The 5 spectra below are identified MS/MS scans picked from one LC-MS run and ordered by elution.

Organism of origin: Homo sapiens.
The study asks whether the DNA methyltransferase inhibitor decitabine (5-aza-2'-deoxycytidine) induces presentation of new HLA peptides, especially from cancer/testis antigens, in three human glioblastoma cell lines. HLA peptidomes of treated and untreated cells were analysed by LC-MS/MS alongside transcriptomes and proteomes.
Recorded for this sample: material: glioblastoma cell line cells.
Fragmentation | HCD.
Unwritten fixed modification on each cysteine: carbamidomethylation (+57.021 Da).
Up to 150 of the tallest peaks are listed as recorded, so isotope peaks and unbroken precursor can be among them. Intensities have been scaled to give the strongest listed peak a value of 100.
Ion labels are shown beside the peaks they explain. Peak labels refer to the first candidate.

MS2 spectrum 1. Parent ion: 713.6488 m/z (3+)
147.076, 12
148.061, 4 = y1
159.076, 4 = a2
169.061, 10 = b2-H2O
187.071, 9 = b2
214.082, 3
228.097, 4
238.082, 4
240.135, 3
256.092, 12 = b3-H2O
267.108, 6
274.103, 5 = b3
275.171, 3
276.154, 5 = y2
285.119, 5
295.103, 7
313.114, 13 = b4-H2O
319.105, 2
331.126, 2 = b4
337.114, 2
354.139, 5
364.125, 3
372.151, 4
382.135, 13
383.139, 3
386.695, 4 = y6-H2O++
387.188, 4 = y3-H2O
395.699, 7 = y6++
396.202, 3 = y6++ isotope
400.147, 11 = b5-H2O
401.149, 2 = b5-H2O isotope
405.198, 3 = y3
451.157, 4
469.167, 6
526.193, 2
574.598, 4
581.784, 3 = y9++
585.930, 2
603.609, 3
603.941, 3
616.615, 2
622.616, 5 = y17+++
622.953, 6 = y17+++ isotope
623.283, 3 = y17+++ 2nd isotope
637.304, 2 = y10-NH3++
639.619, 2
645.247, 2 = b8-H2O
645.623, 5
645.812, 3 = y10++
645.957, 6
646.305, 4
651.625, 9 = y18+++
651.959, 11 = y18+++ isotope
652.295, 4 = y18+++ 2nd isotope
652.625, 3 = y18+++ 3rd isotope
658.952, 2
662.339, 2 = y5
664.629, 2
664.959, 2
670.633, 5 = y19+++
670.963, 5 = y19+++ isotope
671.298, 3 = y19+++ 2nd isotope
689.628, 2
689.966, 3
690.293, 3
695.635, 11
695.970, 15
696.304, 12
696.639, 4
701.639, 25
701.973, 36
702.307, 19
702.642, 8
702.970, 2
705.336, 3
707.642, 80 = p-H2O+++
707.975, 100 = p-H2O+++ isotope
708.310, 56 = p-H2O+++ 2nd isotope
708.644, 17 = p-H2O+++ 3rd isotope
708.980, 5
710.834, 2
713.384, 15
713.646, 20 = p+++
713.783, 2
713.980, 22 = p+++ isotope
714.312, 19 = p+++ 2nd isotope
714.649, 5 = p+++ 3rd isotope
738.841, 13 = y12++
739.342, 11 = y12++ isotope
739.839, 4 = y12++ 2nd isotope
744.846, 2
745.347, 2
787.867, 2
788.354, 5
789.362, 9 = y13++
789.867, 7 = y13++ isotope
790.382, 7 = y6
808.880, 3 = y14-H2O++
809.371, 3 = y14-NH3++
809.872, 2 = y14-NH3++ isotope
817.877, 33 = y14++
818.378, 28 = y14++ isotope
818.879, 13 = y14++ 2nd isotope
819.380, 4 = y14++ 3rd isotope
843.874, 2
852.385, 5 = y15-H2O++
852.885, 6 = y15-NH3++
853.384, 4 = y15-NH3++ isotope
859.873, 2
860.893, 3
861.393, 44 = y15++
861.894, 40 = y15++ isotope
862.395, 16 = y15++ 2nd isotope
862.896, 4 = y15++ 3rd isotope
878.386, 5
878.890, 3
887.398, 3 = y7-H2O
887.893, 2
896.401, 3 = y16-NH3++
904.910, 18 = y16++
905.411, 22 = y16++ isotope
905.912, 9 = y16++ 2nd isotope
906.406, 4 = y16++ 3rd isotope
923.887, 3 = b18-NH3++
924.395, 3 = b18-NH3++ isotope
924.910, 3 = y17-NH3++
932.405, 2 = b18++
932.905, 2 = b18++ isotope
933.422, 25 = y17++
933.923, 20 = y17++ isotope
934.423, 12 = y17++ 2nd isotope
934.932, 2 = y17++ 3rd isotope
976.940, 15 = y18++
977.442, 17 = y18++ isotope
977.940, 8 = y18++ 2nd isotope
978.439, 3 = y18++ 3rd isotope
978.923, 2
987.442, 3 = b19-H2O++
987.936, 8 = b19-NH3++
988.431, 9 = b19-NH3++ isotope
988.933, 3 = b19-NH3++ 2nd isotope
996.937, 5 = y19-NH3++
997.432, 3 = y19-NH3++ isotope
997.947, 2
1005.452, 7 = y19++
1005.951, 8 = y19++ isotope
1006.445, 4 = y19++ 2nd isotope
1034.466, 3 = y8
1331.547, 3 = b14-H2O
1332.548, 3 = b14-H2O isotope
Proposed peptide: EGSGSSGTGEQKEDQKEEKQ[Deamidated]
ID confidence: 85%
Also possible: EGSGSSGTGEQKEDQ[Deamidated]KEEKQ (prob. 10%)
Formula: C83H135N25O41
Calculated mass: 2137.9247 Da

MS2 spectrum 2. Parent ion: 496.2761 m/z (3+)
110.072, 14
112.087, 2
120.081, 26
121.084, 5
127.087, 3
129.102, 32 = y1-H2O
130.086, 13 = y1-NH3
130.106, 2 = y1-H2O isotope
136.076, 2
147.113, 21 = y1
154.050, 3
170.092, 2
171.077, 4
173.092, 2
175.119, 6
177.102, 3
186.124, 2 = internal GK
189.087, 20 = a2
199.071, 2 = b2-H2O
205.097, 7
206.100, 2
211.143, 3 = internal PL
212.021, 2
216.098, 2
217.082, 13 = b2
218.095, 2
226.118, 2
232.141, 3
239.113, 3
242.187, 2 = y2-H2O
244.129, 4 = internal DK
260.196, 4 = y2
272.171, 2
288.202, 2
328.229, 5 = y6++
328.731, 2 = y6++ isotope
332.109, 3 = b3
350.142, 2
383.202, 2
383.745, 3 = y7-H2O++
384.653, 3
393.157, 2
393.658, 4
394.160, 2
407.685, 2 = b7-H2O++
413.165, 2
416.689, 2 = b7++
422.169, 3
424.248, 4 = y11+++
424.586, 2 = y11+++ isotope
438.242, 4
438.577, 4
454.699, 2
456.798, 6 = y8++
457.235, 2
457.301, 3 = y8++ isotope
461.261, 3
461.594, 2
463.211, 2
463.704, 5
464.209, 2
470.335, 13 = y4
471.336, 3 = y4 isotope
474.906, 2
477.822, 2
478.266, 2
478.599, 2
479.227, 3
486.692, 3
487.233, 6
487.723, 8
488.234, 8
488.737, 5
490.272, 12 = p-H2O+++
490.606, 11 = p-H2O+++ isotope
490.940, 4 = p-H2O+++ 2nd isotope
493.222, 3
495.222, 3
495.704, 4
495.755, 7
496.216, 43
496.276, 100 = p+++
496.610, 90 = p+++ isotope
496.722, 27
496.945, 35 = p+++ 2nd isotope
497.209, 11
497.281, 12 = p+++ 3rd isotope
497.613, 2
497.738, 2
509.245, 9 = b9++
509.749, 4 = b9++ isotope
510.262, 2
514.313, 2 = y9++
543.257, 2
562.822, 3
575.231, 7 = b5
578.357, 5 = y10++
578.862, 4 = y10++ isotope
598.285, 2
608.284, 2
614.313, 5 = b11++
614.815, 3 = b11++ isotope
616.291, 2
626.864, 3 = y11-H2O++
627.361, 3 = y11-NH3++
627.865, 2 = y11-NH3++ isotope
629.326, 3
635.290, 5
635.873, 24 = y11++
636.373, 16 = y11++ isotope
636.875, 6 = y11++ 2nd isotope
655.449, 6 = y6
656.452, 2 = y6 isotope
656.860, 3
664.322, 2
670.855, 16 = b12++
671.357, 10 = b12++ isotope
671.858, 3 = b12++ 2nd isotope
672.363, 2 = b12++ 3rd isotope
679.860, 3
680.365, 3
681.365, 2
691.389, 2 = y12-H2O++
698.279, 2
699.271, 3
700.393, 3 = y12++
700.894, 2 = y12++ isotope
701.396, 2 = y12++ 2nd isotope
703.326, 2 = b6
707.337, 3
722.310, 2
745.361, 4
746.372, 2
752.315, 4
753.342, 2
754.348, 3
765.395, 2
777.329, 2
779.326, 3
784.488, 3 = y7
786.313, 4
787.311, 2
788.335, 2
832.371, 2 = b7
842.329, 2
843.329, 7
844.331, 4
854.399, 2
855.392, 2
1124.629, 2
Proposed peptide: SEDKDKEGKPLLK
ID confidence: 99%
Formula: C64H111N17O23
Calculated mass: 1485.8039 Da

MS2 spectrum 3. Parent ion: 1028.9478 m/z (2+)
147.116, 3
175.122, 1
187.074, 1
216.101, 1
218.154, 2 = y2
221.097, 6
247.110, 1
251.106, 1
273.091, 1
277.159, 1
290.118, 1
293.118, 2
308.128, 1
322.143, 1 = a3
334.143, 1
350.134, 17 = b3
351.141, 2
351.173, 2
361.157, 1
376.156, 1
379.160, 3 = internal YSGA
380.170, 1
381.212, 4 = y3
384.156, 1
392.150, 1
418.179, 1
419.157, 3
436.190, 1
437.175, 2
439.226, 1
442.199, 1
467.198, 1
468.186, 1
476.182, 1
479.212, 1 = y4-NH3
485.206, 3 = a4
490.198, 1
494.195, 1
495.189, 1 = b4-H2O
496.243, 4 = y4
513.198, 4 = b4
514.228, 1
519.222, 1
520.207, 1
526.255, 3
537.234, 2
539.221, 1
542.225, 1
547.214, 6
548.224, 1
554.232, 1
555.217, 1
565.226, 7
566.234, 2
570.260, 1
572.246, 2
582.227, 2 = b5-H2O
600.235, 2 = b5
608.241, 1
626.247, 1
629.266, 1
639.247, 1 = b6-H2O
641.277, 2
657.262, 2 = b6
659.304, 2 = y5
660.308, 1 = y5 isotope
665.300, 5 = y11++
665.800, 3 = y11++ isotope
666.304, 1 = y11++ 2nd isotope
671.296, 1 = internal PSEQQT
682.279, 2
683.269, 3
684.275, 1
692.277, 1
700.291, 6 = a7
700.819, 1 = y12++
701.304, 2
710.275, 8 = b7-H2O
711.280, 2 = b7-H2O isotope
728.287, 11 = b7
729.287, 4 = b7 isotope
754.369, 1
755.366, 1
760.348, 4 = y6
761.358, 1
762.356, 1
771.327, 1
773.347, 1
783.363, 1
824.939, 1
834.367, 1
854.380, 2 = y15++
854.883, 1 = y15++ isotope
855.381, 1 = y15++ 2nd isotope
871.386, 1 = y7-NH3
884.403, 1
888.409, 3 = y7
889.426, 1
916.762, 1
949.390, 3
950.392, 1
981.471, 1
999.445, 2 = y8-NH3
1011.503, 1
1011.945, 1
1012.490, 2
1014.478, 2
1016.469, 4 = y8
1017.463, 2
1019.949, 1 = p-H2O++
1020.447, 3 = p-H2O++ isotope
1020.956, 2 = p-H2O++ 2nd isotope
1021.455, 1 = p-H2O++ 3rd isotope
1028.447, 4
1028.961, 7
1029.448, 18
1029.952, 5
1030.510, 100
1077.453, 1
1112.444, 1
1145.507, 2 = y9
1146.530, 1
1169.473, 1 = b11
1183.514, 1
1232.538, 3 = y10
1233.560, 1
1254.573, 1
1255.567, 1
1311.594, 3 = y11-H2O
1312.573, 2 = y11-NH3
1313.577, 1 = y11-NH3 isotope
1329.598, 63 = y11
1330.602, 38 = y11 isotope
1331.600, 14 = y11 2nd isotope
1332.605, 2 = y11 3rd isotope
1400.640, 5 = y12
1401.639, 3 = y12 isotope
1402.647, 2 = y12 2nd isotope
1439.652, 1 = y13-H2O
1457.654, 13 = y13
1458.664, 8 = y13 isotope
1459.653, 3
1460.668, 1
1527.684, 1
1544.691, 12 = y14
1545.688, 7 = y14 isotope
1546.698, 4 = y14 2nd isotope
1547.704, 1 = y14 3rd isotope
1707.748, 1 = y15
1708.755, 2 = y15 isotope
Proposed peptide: YGEYSGAPSEQQTYDYAK
ID confidence: 99%
Formula: C91H125N21O34
Calculated mass: 2055.8698 Da

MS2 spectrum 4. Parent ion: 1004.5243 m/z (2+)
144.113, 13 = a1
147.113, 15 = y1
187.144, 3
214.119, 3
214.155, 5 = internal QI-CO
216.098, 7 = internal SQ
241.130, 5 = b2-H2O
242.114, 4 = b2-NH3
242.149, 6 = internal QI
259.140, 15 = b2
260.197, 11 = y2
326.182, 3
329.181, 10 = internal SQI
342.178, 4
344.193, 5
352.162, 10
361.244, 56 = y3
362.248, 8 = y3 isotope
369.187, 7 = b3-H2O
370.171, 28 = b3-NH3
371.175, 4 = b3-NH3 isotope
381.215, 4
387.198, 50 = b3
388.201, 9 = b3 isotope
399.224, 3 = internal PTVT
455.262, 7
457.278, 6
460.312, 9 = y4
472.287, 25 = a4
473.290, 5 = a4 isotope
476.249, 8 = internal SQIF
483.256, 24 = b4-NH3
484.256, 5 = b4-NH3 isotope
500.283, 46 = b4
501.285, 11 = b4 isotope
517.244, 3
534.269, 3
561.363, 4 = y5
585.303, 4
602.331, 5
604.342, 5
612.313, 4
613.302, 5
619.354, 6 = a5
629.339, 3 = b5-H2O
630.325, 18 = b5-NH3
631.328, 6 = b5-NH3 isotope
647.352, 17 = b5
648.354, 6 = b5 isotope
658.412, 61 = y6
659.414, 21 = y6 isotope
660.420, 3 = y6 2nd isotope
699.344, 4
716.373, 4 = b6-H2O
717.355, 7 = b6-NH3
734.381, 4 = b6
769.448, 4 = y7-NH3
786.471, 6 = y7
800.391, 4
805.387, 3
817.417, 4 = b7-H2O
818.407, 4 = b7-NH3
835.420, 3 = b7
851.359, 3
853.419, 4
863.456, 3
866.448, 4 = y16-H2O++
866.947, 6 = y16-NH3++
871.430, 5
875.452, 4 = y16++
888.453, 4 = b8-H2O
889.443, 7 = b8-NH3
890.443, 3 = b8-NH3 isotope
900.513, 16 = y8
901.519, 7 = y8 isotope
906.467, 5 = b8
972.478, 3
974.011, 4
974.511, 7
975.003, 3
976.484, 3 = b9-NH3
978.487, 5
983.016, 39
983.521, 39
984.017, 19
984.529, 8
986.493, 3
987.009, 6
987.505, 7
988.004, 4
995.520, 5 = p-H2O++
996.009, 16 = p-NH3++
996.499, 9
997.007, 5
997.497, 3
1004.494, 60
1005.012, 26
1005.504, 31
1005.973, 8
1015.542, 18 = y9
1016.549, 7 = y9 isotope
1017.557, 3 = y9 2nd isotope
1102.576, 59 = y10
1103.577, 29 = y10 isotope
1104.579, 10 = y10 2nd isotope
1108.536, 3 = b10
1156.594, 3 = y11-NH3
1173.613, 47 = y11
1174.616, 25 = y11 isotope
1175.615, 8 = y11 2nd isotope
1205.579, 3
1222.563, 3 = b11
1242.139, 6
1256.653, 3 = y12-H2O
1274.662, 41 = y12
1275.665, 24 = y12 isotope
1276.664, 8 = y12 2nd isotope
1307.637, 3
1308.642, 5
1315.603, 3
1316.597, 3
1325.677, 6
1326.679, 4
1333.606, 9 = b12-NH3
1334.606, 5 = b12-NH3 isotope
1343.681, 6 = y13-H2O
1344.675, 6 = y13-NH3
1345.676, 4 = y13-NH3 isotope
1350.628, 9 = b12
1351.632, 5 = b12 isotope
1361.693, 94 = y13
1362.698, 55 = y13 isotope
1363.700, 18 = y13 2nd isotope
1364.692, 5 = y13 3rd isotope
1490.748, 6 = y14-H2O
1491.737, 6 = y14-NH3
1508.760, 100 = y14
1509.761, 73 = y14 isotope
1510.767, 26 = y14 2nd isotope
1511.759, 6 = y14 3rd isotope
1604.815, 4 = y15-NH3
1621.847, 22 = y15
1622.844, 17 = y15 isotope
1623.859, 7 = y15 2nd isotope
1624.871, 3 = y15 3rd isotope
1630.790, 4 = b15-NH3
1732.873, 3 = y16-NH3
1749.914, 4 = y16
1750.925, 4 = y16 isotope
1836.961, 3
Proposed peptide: [Carbamyl]-KSQIFSTASDNQPTVTIK
ID confidence: 98%
Formula: C86H142N24O31
Calculated mass: 2007.0273 Da

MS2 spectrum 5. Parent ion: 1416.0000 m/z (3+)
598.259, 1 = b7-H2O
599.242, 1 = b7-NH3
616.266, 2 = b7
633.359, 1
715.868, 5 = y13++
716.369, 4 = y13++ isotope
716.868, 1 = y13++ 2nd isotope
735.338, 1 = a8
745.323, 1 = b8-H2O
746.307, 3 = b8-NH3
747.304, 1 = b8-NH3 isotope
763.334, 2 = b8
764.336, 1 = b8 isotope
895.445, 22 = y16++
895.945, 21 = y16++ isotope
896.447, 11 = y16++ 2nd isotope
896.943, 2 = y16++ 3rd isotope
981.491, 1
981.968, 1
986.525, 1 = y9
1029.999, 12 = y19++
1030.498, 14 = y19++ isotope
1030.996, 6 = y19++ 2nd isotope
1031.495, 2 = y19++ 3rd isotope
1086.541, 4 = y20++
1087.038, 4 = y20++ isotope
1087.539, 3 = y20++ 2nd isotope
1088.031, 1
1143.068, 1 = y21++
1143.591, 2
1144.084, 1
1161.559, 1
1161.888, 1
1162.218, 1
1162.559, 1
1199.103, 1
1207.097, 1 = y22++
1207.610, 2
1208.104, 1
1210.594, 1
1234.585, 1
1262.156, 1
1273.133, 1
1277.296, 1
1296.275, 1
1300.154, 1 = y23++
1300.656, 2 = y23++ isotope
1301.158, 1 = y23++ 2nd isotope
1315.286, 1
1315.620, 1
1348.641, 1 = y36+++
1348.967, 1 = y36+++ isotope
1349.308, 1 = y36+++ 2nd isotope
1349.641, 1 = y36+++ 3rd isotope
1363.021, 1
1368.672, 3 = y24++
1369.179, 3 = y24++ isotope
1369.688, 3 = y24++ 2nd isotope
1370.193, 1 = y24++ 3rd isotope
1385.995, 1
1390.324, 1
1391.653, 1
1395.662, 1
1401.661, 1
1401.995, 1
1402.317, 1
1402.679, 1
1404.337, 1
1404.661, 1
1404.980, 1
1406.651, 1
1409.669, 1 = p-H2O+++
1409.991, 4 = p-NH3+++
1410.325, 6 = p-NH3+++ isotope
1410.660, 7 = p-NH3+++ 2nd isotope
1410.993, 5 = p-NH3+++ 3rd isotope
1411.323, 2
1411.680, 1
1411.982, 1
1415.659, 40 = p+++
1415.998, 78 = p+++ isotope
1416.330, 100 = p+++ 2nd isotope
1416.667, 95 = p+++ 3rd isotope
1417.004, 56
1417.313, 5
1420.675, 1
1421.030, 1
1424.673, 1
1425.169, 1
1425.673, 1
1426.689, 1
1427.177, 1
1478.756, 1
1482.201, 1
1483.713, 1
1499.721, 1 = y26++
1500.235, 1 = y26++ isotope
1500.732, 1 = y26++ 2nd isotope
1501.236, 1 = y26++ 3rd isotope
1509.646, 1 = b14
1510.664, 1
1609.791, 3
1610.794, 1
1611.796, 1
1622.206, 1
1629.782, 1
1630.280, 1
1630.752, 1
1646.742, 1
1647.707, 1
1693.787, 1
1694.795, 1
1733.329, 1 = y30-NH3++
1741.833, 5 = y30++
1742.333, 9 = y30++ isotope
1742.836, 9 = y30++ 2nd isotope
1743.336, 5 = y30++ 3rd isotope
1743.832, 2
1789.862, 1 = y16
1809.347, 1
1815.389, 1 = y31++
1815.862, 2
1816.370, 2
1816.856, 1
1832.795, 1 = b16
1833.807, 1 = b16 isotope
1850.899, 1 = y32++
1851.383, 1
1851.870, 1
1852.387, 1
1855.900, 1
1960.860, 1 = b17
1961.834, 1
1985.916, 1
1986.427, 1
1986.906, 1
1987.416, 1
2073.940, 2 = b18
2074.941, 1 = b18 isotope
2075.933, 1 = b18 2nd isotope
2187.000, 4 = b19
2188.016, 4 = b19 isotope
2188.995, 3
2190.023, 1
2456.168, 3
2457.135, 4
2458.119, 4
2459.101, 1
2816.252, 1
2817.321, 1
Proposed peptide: SNTGGQAFPQCVFDHWQILPGDPFDNSSRPSQVVAETR via the M+1 peak
ID confidence: 85%
Formula: C185H274N54O60S
Calculated mass: 4243.9770 Da